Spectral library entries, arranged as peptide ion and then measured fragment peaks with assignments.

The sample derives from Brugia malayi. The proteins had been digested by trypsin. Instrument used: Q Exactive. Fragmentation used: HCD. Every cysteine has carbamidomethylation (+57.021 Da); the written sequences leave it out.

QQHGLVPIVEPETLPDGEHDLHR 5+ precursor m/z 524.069
* {538.246, 999} <y9++>
* {110.071, 551} <H immonium>
* {663.353, 418} <b6>
* {102.055, 395} <E immonium>
* {183.148, 350} <int(PI-CO)>
* {505.909, 321} <y13+++>
* {380.706, 320} <b7++>
* {227.101, 307} <int(EP)>
* {175.118, 294} <y1>
* {758.355, 284} <y13++>
* {211.143, 275} <int(PI)>
* {136.075, 262}
* {1075.482, 250} <y9>
* {310.138, 250} <int(PET-H2O)>
* {432.207, 235} <y7++>
* {187.143, 228} <int(TL-CO)>
* {425.259, 223} <y3>
* {213.085, 223} <int(PD)>
* {437.247, 209} <b8++>
* {486.782, 202} <b9++>
* {199.106, 178} <int(EP-CO)>
* {677.342, 178} <y5>
* {434.174, 175} <b4-NH3>
* {873.487, 174} <b8>
* {328.148, 160} <int(PET)>
* {863.405, 158} <y7>
* {423.250, 154}
* {540.284, 145} <y4>
* {120.080, 136}
* {646.321, 96} <b6-NH3>
* {529.240, 91} <y9-H2O++>
* {645.306, 82} <y11++>
* {331.171, 79}
* {195.087, 78} <int(HG)>
* {484.991, 74}
* {359.499, 69} <y9+++ isotope>
* {318.182, 68}
* {622.224, 67}
* {197.164, 64}
* {185.091, 64} <int(PD-CO)>
* {157.133, 63}
* {215.138, 62} <int(TL)>
* {645.350, 61}
* {359.166, 61} <y9+++>
* {546.275, 60} <b5-H2O>
* {2361.637, 60}
* {519.266, 59}
* {253.092, 58} <int(HD)>
* {1994.035, 56}
* {209.091, 56} <int(EP-H2O)>
* {351.140, 56}
* {433.190, 56} <b4-H2O>
* {722.379, 54}
* {2445.334, 54}
* {499.906, 53}
* {952.677, 52}
* {320.992, 51}
* {480.238, 51}
* {170.867, 51}
* {710.331, 51}
* {317.174, 51}
* {349.032, 51}
* {625.456, 51}
* {451.198, 50} <b4>
How sure: near certain

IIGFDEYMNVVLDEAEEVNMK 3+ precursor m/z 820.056
* {245.076, 999} <int(DE)>
* {392.195, 894} <y3>
* {1064.444, 697} <y9>
* {199.179, 555} <a2>
* {278.151, 537} <y2>
* {749.347, 531} <y6>
* {136.075, 269} <Y immonium>
* {1182.544, 261} <b10>
* {591.774, 241}
* {147.112, 235} <y1>
* {1177.532, 210} <y10>
* {358.159, 205} <int(LDE)>
* {102.055, 192} <E immonium>
* {104.053, 191} <M immonium>
* {1819.988, 182}
* {1089.534, 181}
* {1118.227, 180}
* {949.425, 179} <y8>
* {1083.468, 174} <b9>
* {672.628, 172}
* {839.390, 164}
* {909.837, 160}
* {289.751, 159}
* {534.277, 159}
* {174.234, 145}
* {528.107, 142}
* {435.318, 142}
* {170.091, 140}
* {154.221, 137}
* {194.754, 133}
* {377.781, 132}
* {111.252, 132}
* {221.189, 130}
* {265.113, 128}
* {227.174, 128} <b2>
* {273.574, 125}
* {258.831, 124}
* {130.050, 122}
* {265.330, 117}
* {144.635, 116}
How sure: near certain

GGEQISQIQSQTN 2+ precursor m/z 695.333
* {216.097, 999} <a3>
* {133.060, 765} <y1>
* {101.071, 706} <Q immonium>
* {234.107, 646} <y2>
* {129.065, 589}
* {702.374, 445}
* {244.092, 435} <b3>
* {186.087, 414}
* {115.050, 413} <b2>
* {240.097, 354}
* {102.055, 349} <E immonium>
* {485.233, 337} <b5>
* {372.150, 331} <b4>
* {187.107, 310}
* {197.128, 302}
* {181.060, 294}
* {329.180, 288} <int(QIS)>
* {258.108, 288}
* {199.070, 277}
* {187.071, 276}
* {198.087, 274}
* {129.102, 272}
* {217.081, 260} <y2-NH3>
* {457.239, 250} <a5>
* {440.212, 240}
* {105.066, 239}
* {309.118, 231}
* {147.112, 221}
* {346.207, 221}
* {242.149, 217}
* {327.129, 206}
* {169.097, 205}
* {311.170, 198} <int(QIS-H2O)>
* {133.043, 195}
* {344.155, 189} <y3-H2O>
* {422.201, 181}
* {261.118, 178}
* {701.366, 172}
* {130.086, 167}
* {214.154, 167}
* {700.358, 167}
* {183.112, 160}
* {212.102, 156}
* {326.144, 153}
* {238.081, 149}
* {449.196, 147} <y4>
* {315.129, 146} <int(GEQ)>
* {226.082, 145} <b3-H2O>
* {243.107, 144}
* {159.076, 142}
* {196.144, 142}
* {230.113, 141}
* {577.255, 139} <y5>
* {225.122, 138}
* {218.149, 137}
* {431.186, 137} <y4-H2O>
* {905.430, 136} <y8>
* {200.138, 136}
* {130.049, 134}
* {256.128, 133}
* {141.102, 133}
* {203.113, 132}
* {283.102, 132}
* {312.154, 131}
How sure: near certain